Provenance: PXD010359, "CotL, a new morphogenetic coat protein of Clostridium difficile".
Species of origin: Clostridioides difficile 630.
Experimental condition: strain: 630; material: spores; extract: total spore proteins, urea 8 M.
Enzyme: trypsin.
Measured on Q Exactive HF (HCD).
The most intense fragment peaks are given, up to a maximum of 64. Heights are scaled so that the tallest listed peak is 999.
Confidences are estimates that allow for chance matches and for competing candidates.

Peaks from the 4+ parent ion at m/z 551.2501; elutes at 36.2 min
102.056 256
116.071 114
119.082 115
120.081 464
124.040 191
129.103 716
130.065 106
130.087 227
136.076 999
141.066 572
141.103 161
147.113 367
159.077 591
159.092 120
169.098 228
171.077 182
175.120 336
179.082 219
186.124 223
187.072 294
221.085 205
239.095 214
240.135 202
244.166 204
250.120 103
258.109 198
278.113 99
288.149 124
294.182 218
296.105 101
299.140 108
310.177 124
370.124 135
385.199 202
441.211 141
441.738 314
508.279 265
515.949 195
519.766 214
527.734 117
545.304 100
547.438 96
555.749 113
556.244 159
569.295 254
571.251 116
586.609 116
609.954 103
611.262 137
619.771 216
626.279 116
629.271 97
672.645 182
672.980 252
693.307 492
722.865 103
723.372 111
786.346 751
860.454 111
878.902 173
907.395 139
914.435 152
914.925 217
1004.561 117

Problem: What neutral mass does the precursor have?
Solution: The value is 2200.971 Da, the product of (m/z − 1.00728) and 4.

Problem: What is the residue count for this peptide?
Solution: 17 residues in total.

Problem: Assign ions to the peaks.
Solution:
| m/z | ion |
|---|---|
| 175.12 | y1 |
| 441.21 | y6++ |
| 555.75 | y8++ |
| 619.77 | y9++ |
| 693.31 | y10++ |
| 786.35 | y11++ |
| 878.90 | y12++ |
| 914.44 | y13++ |
| 609.95 | y13+++ |
| 672.65 | y15+++ |
| 187.07 | b2 |
| 611.26 | y9-NH3++ |
| 159.08 | a2 |
| 102.06 | immonium E |
| 120.08 | immonium F |
| 136.08 | immonium Y |
| 159.09 | immonium W |
| 672.98 | y15+++ isotope |

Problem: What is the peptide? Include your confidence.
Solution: {"GESTAK(cam)WFQNDREEYER": "90%"}

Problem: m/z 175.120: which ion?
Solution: The peak at m/z 175.120 belongs to y1, i.e. the last residue (R), charge 1+.